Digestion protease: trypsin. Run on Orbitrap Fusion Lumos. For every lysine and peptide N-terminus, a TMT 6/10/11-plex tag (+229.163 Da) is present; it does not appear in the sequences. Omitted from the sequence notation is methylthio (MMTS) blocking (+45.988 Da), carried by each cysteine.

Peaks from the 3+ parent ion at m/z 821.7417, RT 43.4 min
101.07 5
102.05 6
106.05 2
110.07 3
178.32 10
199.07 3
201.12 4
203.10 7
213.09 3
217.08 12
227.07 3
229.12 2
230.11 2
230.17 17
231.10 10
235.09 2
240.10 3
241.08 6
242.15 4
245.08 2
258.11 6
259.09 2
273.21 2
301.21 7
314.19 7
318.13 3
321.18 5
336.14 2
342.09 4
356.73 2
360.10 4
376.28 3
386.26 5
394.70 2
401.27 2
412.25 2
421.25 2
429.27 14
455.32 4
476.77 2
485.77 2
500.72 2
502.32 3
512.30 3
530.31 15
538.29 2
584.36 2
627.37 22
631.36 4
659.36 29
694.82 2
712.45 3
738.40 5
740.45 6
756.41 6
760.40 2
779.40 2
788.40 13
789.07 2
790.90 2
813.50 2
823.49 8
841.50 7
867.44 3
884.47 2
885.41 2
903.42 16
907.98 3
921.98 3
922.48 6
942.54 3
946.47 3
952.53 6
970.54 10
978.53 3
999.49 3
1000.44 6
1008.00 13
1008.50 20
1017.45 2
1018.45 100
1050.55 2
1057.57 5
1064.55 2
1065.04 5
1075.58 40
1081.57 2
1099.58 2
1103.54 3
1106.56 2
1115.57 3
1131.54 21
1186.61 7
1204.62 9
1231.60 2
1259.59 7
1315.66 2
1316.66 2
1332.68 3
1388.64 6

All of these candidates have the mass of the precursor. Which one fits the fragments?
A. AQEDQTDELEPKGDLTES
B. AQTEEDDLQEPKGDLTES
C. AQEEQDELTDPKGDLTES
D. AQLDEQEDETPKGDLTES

B fits best.

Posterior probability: 99%
Peak annotations:
  101.07 immonium Q
  102.05 immonium E
  106.05 y1
  201.12 internal DL-CO
  203.10 internal TE-CO
  213.09 internal TE-H2O
  217.08 y2-H2O
  227.07 internal ED-H2O
  229.12 internal DL
  230.11 internal QT
  230.17 cleaved tag
  231.10 internal TE
  235.09 y2
  240.10 internal QE-H2O
  241.08 internal EE-H2O
  242.15 internal LQ
  245.08 internal ED
  258.11 internal QE
  259.09 internal EE
  273.21 a1
  301.21 b1
  318.13 y3-H2O
  336.14 y3
  342.09 internal EDD-H2O
  360.10 internal EDD
  401.27 a2
  429.27 b2
  455.32 internal PK
  502.32 a3
  512.30 b3-H2O
  530.31 b3
  538.29 y8^2
  584.36 internal EPK
  627.37 internal PKGD
  631.36 a4
  659.36 b4
  740.45 internal PKGDL
  760.40 a5
  788.40 b5
  841.50 internal PKGDLT
  885.41 b6-H2O
  903.42 b6
  921.98 b12^2
  922.48 b12^2 M+1
  978.53 y7
  999.49 b14-NH3^2
  1000.44 b7-H2O
  1008.00 b14^2
  1008.50 b14^2 M+1
  1018.45 b7
  1057.57 y8-H2O
  1064.55 b15^2
  1075.58 y8
  1103.54 a8
  1106.56 b16-NH3^2
  1131.54 b8
  1186.61 y9-H2O
  1204.62 y9
  1231.60 a9
  1259.59 b9
  1315.66 y10-NH3
  1316.66 y10-NH3 M+1
  1332.68 y10
  1388.64 b10